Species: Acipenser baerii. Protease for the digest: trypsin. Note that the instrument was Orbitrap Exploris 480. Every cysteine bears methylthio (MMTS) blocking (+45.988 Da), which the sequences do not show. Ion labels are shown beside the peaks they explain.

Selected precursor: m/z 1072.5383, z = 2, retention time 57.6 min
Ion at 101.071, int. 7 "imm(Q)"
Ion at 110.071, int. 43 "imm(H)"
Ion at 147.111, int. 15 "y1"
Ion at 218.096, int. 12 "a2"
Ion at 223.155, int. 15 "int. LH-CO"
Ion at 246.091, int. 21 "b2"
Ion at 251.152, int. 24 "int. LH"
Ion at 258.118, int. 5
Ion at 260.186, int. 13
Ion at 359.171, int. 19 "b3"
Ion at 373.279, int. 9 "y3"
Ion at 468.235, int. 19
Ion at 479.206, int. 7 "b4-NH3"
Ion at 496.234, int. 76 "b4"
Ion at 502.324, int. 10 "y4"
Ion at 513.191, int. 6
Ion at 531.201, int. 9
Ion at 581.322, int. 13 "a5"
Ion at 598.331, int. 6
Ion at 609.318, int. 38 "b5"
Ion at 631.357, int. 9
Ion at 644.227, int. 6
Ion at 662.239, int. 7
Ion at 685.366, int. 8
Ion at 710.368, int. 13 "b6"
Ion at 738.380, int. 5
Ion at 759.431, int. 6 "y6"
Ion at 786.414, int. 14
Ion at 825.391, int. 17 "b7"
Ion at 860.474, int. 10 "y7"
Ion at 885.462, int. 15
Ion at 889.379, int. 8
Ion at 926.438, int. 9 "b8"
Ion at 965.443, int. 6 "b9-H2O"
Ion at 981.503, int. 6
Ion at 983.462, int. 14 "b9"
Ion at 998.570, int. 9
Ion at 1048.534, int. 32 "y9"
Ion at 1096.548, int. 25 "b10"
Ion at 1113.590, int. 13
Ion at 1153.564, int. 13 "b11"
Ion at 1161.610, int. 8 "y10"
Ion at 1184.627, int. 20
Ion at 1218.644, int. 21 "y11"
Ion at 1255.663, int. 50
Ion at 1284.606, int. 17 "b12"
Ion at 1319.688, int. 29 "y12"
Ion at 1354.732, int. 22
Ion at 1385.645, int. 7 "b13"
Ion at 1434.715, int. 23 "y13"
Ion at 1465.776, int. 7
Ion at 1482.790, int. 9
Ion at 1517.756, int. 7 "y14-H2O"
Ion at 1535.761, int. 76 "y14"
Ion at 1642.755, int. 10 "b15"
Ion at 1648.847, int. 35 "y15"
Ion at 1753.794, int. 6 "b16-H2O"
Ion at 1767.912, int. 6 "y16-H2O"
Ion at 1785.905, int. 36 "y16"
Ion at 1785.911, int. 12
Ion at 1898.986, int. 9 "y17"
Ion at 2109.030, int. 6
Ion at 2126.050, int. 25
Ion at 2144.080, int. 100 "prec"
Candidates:
1) NMLHITDTGIGMTQEELIK: confident
Intensity explained: 73%
Observed mass: 2143.062 Da
Stretches of unproven order: N1-M2, Q14-E15